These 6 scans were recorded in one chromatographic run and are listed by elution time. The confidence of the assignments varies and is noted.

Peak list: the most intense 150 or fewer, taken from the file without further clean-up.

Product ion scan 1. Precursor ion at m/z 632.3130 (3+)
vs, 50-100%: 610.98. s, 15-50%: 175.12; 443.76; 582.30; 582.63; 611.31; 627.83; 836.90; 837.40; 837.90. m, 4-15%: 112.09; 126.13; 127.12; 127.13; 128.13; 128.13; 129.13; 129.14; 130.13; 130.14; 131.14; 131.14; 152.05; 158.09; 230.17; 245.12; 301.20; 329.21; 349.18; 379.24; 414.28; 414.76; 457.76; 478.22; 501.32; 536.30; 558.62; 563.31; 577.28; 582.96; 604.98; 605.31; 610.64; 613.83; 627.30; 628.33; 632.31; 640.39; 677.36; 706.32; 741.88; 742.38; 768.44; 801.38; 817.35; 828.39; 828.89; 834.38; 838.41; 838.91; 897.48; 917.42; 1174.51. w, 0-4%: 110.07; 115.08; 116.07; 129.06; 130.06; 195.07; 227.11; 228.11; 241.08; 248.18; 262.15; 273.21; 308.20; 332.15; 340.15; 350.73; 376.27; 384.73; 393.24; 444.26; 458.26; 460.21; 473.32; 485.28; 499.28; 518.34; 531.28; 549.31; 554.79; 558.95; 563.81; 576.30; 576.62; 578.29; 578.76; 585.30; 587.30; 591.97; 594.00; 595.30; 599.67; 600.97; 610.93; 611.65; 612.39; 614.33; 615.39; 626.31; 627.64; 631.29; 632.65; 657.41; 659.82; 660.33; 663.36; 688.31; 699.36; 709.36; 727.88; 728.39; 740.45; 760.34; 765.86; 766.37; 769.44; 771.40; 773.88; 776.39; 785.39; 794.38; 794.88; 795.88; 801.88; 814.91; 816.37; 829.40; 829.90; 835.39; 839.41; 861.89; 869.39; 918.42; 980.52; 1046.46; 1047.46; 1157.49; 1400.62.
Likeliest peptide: [TMT6plex]-ALSRQEM[Oxidation]QEVQ[Deamidated]SSR, very strong
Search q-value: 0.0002; Taxon: Mus musculus; Observed mass: 1893.917 Da; Stretches of unproven order: none
What each peak is:
112.09,imm R-NH3
126.13,reporter ion
127.12,reporter ion
127.13,reporter ion
128.13,reporter ion
128.13,reporter ion
129.13,reporter ion
129.14,reporter ion
130.13,reporter ion
130.14,reporter ion
131.14,reporter ion
131.14,reporter ion
158.09,y1-NH3
175.12,y1
230.17,tag ion
245.12,y2-NH3
262.15,y2
273.21,a1
301.20,b1
329.21,b4++
332.15,y3-NH3
349.18,y3
384.73,b5-NH3++
393.24,b5++
414.28,b2
457.76,b6++
458.26,b6++ iso1
460.21,y4-H2O
473.32,a3
478.22,y4
485.28,int(LSRQ)
501.32,b3
531.28,b7++
577.28,y5
578.29,y5 iso1
595.30,b8++
610.98,precursor-CH4SO+++
611.31,precursor-CH4SO+++ iso1
611.65,precursor-CH4SO+++ iso2
626.31,precursor-H2O+++
632.31,precursor+++
632.65,precursor+++ iso1
640.39,b4-NH3
657.41,b4
659.82,b9++
660.33,b9++ iso1
688.31,y6-H2O
706.32,y6
709.36,b10++
768.44,b5-NH3
769.44,b5-NH3 iso1
773.88,b11++
816.37,y7-H2O
817.35,y7-NH3
834.38,y7
835.39,y7 iso1
897.48,b6-NH3
917.42,y8-CH4SO
918.42,y8-CH4SO iso1
1046.46,y9-CH4SO
1047.46,y9-CH4SO iso1
1174.51,y10-CH4SO

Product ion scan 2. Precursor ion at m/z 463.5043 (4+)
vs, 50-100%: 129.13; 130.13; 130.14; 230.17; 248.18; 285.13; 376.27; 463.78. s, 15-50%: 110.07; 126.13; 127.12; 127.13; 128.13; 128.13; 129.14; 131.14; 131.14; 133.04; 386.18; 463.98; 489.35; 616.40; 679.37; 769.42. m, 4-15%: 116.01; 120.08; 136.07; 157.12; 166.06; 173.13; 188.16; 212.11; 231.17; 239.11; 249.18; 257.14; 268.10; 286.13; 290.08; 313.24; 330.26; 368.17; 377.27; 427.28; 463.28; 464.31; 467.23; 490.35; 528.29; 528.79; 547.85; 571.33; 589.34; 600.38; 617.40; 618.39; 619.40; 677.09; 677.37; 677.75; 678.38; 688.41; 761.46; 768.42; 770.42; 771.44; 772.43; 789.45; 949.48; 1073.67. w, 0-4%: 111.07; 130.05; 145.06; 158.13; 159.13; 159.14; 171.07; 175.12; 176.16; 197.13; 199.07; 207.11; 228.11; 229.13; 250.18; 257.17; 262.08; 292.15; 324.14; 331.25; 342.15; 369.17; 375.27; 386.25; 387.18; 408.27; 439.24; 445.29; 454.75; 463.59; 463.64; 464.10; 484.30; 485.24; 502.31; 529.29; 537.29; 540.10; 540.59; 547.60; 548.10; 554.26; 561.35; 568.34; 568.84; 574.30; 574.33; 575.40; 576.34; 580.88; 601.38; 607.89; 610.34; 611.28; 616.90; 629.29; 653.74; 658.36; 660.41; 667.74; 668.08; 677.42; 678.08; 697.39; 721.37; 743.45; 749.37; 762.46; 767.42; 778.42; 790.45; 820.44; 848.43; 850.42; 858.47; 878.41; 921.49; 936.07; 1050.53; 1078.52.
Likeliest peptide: FHTVSGSK[TMT6plex]C[Carbamidomethyl]EIK[TMT6plex], very strong
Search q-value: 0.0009; Taxon: Mus musculus; Observed mass: 1849.988 Da; Stretches of unproven order: F1-H2, S5-G6
What each peak is:
110.07,imm H
111.07,imm H iso1
120.08,imm F
126.13,reporter ion
127.12,reporter ion
127.13,reporter ion
128.13,reporter ion
128.13,reporter ion
129.13,reporter ion
129.14,reporter ion
130.13,reporter ion
130.14,reporter ion
131.14,reporter ion
131.14,reporter ion
133.04,imm C(cam)
230.17,tag ion
231.17,tag ion iso1
257.14,a2
285.13,b2
286.13,b2 iso1
368.17,b3-H2O
369.17,b3-H2O iso1
376.27,y1
377.27,y1 iso1
386.18,b3
387.18,b3 iso1
467.23,b4-H2O
484.30,int(GSK[TMT6plex]-H2O)
485.24,b4
489.35,y2
490.35,y2 iso1
502.31,int(GSK[TMT6plex])
528.29,b8-H2O++
528.79,b8-H2O++ iso1
529.29,b8-H2O++ iso2
537.29,b8++
554.26,b5-H2O
568.34,y5++
568.84,y5++ iso1
589.34,int(SGSK[TMT6plex])
600.38,y3-H2O
601.38,y3-H2O iso1
611.28,b6-H2O
618.39,y3
619.40,y3 iso1
629.29,b6
778.42,y4

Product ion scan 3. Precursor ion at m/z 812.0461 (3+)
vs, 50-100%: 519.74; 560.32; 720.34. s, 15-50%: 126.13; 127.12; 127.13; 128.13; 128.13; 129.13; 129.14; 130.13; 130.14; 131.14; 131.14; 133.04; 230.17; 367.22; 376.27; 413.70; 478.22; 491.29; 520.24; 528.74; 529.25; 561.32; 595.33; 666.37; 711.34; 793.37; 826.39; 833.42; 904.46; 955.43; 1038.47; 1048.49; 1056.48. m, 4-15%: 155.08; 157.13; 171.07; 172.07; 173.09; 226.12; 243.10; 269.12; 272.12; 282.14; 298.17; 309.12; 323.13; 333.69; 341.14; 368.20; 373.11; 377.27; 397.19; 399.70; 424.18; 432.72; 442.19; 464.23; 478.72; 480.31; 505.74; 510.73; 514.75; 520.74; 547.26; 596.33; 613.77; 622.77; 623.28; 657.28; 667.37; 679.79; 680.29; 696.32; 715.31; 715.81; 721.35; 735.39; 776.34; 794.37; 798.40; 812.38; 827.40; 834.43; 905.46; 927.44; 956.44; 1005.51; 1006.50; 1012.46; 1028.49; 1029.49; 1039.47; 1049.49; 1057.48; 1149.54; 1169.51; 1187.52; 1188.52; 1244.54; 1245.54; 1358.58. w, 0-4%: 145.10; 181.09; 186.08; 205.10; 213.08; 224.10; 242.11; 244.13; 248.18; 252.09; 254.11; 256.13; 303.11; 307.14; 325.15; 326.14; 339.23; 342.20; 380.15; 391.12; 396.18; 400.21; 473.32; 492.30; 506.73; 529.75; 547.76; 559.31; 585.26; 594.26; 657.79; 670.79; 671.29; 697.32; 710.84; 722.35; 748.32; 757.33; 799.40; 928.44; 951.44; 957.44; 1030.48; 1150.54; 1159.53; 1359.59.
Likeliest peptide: [TMT6plex]-HLDAC[Carbamidomethyl]ETMGNATAIC[Carbamidomethyl]S[Dehydrated]DK[TMT6plex], strong
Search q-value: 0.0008; Observed mass: 2433.116 Da; Stretches of unproven order: none
What each peak is:
126.13,reporter ion
127.12,reporter ion
127.13,reporter ion
128.13,reporter ion
128.13,reporter ion
129.13,reporter ion
129.14,reporter ion
130.13,reporter ion
130.14,reporter ion
131.14,reporter ion
131.14,reporter ion
133.04,imm C(cam)
145.10,int(AT-CO)
155.08,int(AT-H2O)
172.07,int(GN)
173.09,int(AT)
186.08,int(NA)
226.12,int(ATA-H2O)
230.17,tag ion
243.10,int(GNA)
244.13,int(ATA)
298.17,b3++
303.11,int(MGN)
333.69,b4++
339.23,a1
367.22,b1
373.11,int(C[Carbamidomethyl]ET-H2O)
376.27,y1
377.27,y1 iso1
391.12,int(C[Carbamidomethyl]ET)
413.70,b5++
478.22,b6++
478.72,b6++ iso1
480.31,b2
491.29,y2
492.30,y2 iso1
519.74,b7-H2O++
520.24,b7-H2O++ iso1
520.74,b7-H2O++ iso2
528.74,b7++
529.25,b7++ iso1
529.75,b7++ iso2
560.32,y3
561.32,y3 iso1
585.26,b8-H2O++
594.26,b8++
595.33,b3
596.33,b3 iso1
613.77,b9-H2O++
622.77,b9++
623.28,b9++ iso1
666.37,b4
667.37,b4 iso1
670.79,b10-H2O++
671.29,b10-NH3++
679.79,b10++
680.29,b10++ iso1
715.31,b11++
715.81,b11++ iso1
720.34,y4
721.35,y4 iso1
722.35,y4 iso2
757.33,b12-NH3++
798.40,a5
799.40,a5 iso1
826.39,b5
827.40,b5 iso1
833.42,y5
834.43,y5 iso1
904.46,y6
905.46,y6 iso1
927.44,a6
928.44,a6 iso1
955.43,b6
956.44,b6 iso1
957.44,b6 iso2
1005.51,y7
1028.49,a7
1029.49,a7 iso1
1038.47,b7-H2O
1039.47,b7-H2O iso1
1056.48,b7
1057.48,b7 iso1
1159.53,a8
1169.51,b8-H2O
1187.52,b8
1188.52,b8 iso1
1244.54,b9
1245.54,b9 iso1
1358.58,b10
1359.59,b10 iso1

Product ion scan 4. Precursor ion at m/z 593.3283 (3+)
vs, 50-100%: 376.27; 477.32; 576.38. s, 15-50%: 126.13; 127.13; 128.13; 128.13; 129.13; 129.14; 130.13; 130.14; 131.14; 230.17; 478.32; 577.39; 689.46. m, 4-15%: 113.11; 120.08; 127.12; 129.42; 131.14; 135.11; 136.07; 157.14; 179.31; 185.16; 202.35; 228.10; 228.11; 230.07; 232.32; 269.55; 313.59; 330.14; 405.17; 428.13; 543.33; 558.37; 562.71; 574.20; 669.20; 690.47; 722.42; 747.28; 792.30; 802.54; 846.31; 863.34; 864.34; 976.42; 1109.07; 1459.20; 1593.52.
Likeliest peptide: NDSEQFAALLLVTK[TMT6plex], very strong
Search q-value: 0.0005; Taxon: Mus musculus; Observed mass: 1776.963 Da; Stretches of unproven order: N1-D2, S3-Q5, F6-A7
What each peak is:
120.08,imm F
126.13,reporter ion
127.12,reporter ion
127.13,reporter ion
128.13,reporter ion
128.13,reporter ion
129.13,reporter ion
129.14,reporter ion
130.13,reporter ion
130.14,reporter ion
131.14,reporter ion
131.14,reporter ion
230.07,b2
230.17,tag ion
376.27,y1
405.17,int(EQF)
428.13,b4-H2O
477.32,y2
478.32,y2 iso1
558.37,y3-H2O
574.20,b5
576.38,y3
577.39,y3 iso1
689.46,y4
690.47,y4 iso1
792.30,b7
802.54,y5
846.31,b8-NH3
863.34,b8
864.34,b8 iso1
976.42,b9

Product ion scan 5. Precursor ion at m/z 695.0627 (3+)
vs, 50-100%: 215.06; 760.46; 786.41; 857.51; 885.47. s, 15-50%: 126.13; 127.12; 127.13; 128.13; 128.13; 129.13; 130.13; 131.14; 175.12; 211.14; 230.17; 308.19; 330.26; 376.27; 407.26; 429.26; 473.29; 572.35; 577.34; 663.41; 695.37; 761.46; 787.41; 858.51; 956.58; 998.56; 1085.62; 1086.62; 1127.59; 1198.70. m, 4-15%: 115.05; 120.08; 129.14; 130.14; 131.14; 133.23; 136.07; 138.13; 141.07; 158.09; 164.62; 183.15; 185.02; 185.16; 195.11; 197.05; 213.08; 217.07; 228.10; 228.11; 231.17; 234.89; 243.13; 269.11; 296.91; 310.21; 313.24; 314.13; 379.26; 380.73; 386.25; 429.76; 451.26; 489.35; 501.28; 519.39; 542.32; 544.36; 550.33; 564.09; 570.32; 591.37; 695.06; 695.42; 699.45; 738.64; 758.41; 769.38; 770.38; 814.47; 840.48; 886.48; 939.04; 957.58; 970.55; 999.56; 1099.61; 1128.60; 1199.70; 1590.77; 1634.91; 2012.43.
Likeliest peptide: [TMT6plex]-NVDK[Succinyl]VLEVPPIVYLR, strong
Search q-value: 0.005; Taxon: Mus musculus; Observed mass: 2082.166 Da; Stretches of unproven order: N1-K4, Y13-L14
What each peak is:
126.13,reporter ion
127.12,reporter ion
127.13,reporter ion
128.13,reporter ion
128.13,reporter ion
129.13,reporter ion
129.14,reporter ion
130.13,reporter ion
130.14,reporter ion
131.14,reporter ion
131.14,reporter ion
136.07,imm Y
158.09,y1-NH3
175.12,y1
183.15,int(PI-CO)
195.11,int(PP)
211.14,int(PI)
230.17,tag ion
231.17,tag ion iso1
243.13,int(LE)
308.19,int(PPI)
310.21,int(PIV)
380.73,y6++
407.26,int(VPPI)
429.26,y7++
429.76,y7++ iso1
451.26,y3
550.33,y4
570.32,int(PPIVY)
663.41,y5
695.06,precursor+++
758.41,a4
760.46,y6
761.46,y6 iso1
769.38,b4-NH3
786.41,b4
787.41,b4 iso1
840.48,y7-NH3
857.51,y7
858.51,y7 iso1
885.47,b5
886.48,b5 iso1
956.58,y8
957.58,y8 iso1
998.56,b6
999.56,b6 iso1
1085.62,y9
1086.62,y9 iso1
1099.61,a7
1127.59,b7
1128.60,b7 iso1
1198.70,y10
1199.70,y10 iso1

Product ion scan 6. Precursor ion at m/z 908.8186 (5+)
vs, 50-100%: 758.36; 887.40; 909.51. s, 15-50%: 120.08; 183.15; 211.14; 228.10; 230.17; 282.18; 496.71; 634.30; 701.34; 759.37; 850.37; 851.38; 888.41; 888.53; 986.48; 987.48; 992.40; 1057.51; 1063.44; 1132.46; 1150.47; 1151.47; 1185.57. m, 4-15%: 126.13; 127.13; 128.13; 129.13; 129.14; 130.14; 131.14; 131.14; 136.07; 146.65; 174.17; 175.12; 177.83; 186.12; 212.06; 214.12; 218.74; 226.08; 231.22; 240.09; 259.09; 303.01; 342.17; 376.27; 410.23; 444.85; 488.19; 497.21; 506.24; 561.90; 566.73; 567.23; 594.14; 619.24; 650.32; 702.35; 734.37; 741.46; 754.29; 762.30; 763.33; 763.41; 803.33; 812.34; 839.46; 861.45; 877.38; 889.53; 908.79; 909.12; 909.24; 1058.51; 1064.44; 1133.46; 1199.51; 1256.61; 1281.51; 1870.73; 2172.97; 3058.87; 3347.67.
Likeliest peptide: [TMT6plex]-EM[Oxidation]QENDASMQN[Deamidated]VVFDYLHATAFQGTPLAQAVEGPSENVR, weak; or [TMT6plex]-EM[Oxidation]QENDASMQ[Deamidated]NVVFDYLHATAFQGTPLAQAVEGPSENVR, very weak; or [TMT6plex]-EM[Oxidation]QENDASMQNVVFDYLHATAFQGTPLAQAVEGPSENVR via the M+1 peak, very weak; or [TMT6plex]-EM[Oxidation]QENDASMQNVVFDYLHATAFQ[Deamidated]GTPLAQAVEGPSENVR, very weak
Taxon: Mus musculus; Observed mass: 4539.057 Da
What each peak is under the best match:
120.08,imm F
126.13,reporter ion
127.13,reporter ion
128.13,reporter ion
129.13,reporter ion
129.14,reporter ion
130.14,reporter ion
131.14,reporter ion
131.14,reporter ion
136.07,imm Y
175.12,y1
183.15,int(PL-CO)
186.12,int(NV-CO)
211.14,int(PL)
214.12,int(NV)
230.17,tag ion
282.18,int(PLA)
342.17,y6-H2O++
410.23,int(PLAQ)
506.24,b2
634.30,b3
701.34,y6
702.35,y6 iso1
758.36,y7
759.37,y7 iso1
763.33,b4
877.38,b5
887.40,y8
888.41,y8 iso1
986.48,y9
987.48,y9 iso1
992.40,b6
1057.51,y10
1058.51,y10 iso1
1063.44,b7
1064.44,b7 iso1
1132.46,b8-H2O
1133.46,b8-H2O iso1
1150.47,b8
1151.47,b8 iso1
1185.57,y11
1199.51,b18++
1256.61,y12
1281.51,b9

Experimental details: The biological source of the sample is Mus musculus. Recorded for this sample: run type: fraction series; material: striatum; mixed conditions: vehicle + L-dopa and sitagliptin + L-dopa; fraction: fraction 01. Cleaved with trypsin. The measurements used Orbitrap Exploris 240 as the mass spectrometer and HCD for fragmentation.